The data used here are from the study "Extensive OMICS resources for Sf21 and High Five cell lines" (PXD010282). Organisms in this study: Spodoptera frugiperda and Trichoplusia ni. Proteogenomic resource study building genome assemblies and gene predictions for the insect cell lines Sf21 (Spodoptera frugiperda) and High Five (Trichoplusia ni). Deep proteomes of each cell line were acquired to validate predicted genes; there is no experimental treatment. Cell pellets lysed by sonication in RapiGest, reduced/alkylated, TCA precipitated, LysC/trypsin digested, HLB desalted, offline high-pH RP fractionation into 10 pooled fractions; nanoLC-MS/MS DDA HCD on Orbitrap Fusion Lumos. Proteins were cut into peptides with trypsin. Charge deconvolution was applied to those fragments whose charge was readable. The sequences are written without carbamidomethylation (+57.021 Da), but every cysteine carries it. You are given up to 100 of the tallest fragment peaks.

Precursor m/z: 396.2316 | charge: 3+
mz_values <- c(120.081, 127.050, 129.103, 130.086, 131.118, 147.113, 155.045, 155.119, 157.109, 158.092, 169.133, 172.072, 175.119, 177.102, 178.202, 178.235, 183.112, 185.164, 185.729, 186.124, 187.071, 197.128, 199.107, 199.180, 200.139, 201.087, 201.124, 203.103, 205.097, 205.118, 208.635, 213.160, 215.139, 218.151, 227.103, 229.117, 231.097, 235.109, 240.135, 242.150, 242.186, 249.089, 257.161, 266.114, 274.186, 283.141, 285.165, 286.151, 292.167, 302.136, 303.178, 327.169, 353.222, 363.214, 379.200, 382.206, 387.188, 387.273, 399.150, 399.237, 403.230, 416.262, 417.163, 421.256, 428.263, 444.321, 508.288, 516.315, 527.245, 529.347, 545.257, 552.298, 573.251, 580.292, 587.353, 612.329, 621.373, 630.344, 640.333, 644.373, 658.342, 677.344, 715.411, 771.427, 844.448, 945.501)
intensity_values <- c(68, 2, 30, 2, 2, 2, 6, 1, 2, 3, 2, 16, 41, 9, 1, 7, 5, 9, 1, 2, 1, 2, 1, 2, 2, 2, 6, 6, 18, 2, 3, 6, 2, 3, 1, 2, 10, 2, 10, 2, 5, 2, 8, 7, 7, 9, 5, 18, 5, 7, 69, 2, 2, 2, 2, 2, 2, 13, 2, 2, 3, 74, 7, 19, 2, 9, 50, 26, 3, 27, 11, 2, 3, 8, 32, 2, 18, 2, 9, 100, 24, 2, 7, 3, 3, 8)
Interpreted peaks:
175.12  y1+
303.18  y2+
416.26  y3+
208.64  y3++
529.35  y4+
644.37  y5+
715.41  y6+
844.45  y7+
945.50  y8+
242.19  b2+
658.34  b6+
771.43  b7+
157.11  y1-H2O+
158.09  y1-NH3+
285.17  y2-H2O+
286.15  y2-NH3+
399.24  y3-NH3+
640.33  b6-H2O+
630.34  a6+
187.07  int. AD
201.09  int. EA
201.12  int. DL-CO
203.10  int. TE-CO
229.12  int. DL
231.10  int. TE
242.15  int. LQ
302.14  int. TEA
417.16  int. TEAD
Ranking:
* IKTEADLLQR (confidence 99%)
Theoretical neutral mass: 1185.6717 Da | Precursor mass error: +1.0 ppm | Intensity explained: 49% | Source protein: Lymphokine-activated killer T-cell-originated protein kinase (LOC113508814, A0A7E5X5J1) | Protein positions: 73-82 | Residues whose order the peaks leave open: I1-K2